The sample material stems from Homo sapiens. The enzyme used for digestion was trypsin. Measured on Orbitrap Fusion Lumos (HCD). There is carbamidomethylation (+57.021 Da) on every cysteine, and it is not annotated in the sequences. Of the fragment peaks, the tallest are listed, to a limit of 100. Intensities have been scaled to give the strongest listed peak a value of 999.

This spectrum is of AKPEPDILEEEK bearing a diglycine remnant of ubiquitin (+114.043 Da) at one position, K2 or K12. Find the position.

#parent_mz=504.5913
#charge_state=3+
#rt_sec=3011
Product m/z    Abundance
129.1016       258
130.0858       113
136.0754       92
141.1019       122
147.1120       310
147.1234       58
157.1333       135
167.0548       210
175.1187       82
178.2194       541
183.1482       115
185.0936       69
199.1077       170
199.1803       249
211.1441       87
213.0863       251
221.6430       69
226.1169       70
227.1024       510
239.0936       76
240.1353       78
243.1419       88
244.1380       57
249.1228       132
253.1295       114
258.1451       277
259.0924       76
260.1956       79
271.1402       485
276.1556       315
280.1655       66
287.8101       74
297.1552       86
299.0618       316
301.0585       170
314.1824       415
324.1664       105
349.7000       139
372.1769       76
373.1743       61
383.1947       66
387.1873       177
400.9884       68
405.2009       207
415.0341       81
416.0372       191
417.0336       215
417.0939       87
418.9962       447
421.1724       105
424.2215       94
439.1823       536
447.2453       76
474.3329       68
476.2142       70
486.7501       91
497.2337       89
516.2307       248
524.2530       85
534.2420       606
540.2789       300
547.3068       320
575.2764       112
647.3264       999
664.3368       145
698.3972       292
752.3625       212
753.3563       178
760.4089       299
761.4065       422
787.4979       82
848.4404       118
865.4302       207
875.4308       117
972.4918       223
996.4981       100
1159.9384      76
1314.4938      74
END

Evidence: b2 at 314.1824, y4 at 534.2420 and y5 at 647.3264. Fits K2. Does not fit K12. Modification site K2, peptide AK(gg)PEPDILEEEK.

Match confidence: 99%
Ions assigned:
647.3264 → y5
534.2420 → y4
439.1823 → PEPD internal
314.1824 → b2
276.1556 → y2
147.1120 → y1
540.2789 → b4
760.4089 → y6
258.1451 → y2-H2O
129.1016 → y1-H2O
516.2307 → y4-H2O
972.4918 → y8
752.3625 → b6
405.2009 → y3
387.1873 → y3-H2O
875.4308 → y7
130.0858 → y1-NH3
324.1664 → y5²⁺
424.2215 → b7-H2O²⁺
486.7501 → y8²⁺
297.1552 → b2-NH3
372.1769 → LEE internal